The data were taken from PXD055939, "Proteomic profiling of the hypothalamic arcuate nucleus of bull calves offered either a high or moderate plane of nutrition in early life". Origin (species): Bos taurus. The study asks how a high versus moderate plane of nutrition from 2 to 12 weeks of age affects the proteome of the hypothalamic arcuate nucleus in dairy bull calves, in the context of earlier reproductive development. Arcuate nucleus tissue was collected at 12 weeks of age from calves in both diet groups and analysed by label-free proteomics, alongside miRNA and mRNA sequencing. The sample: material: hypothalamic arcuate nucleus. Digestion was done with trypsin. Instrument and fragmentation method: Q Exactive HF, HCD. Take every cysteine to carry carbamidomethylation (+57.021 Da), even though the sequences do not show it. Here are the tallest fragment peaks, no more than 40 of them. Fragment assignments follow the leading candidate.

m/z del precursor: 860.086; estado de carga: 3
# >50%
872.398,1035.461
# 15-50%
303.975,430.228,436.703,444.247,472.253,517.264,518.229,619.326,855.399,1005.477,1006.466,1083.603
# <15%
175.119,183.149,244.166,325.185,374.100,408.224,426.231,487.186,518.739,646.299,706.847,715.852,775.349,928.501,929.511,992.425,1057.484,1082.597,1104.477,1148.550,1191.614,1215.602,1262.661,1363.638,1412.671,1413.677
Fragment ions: 325.185 = int PIN | 426.231 = int PINT | 430.228 = y4 | 436.703 = y8++ | 472.253 = b5 | 517.264 = y5 | 518.229 = y9++ | 619.326 = b6 | 646.299 = y6 | 775.349 = y7 | 872.398 = y8 | 1005.477 = b9 | 1035.461 = y9 | 1148.550 = y10 | 1215.602 = b11 | 1363.638 = y12 | 1412.671 = b13-H2O | 1413.677 = b13-NH3
Match: GFGPIFEEQPINTIYPEESPEGK
Match probability: 99%
Mods: none; Elemental formula: C118H172N26O39; Monoisotopic mass: 2577.2275 Da; Bond coverage: 11 of 22; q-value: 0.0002; Protein: Contactin-1 (CNTN1, Q28106); Species: Bos taurus